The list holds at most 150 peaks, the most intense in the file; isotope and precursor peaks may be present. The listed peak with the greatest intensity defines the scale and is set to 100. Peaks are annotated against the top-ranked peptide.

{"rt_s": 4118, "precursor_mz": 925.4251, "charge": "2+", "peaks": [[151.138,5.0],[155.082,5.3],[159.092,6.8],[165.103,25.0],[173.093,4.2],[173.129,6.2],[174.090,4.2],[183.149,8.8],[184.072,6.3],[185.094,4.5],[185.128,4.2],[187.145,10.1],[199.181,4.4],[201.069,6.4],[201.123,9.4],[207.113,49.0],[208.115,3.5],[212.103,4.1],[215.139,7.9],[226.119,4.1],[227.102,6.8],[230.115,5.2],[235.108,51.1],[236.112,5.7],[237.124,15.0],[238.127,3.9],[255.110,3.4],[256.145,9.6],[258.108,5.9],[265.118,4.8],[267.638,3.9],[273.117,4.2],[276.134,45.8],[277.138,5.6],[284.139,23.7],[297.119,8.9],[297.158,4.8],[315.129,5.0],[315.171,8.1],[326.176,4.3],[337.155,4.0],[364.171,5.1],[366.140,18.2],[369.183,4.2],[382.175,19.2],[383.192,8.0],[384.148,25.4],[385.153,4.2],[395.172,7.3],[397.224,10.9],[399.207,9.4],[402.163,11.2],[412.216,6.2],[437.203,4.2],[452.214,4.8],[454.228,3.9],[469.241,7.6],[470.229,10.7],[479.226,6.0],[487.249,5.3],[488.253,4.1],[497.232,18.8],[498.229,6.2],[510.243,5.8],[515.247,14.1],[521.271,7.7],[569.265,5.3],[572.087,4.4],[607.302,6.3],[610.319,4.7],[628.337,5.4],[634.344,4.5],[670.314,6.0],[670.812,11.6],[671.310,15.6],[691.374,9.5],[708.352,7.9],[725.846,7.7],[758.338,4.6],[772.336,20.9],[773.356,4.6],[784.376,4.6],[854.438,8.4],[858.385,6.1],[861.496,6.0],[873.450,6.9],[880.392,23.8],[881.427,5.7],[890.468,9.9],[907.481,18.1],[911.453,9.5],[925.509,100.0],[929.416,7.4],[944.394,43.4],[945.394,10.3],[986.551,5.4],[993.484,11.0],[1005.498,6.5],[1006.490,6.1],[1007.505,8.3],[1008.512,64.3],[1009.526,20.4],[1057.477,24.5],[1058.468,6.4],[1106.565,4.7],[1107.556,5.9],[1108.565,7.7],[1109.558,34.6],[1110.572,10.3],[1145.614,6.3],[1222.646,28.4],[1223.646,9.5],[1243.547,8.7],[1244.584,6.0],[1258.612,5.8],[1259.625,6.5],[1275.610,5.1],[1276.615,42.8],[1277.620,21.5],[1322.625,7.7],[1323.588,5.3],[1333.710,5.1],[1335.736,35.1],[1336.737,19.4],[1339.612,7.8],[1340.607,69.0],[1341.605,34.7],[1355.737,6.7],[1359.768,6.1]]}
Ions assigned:
151.14 y1
159.09 immonium W
207.11 a2
208.12 a2 M+1
235.11 b2
236.11 b2 M+1
382.18 b3
397.22 int(PWL)
412.22 y3
607.30 y6-CH4SO
670.31 int(PWLGDT)
670.81 y12 2+
671.31 y12 2+ M+1
772.34 y7
880.39 y9-CH4SO
944.39 y9
945.39 y9 M+1
993.48 y10-CH4SO
1057.48 y10
1243.55 y11
1276.62 y12-CH4SO
1277.62 y12-CH4SO M+1
1323.59 b12
1340.61 y12
1341.61 y12 M+1
Best match: SFFQPWLGDTGSDM[Oxidation]NK[Label:2H(4)], 0.99
Formula: C82H112[2H]4N20O27S
Precursor error: +3.6 ppm
Cleavages seen: 10 of 15
Protein's organism: Homo sapiens
Observed mass: 1848.836 Da

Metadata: The sample derives from Homo sapiens. Recorded for this sample: strain: HAP1; material: cells; dose: 5 µM; time: 4 hours; extract: diGly (ubiquitin remnant) peptide enrichment. Digested with trypsin. Acquisition: HCD on Q Exactive Plus.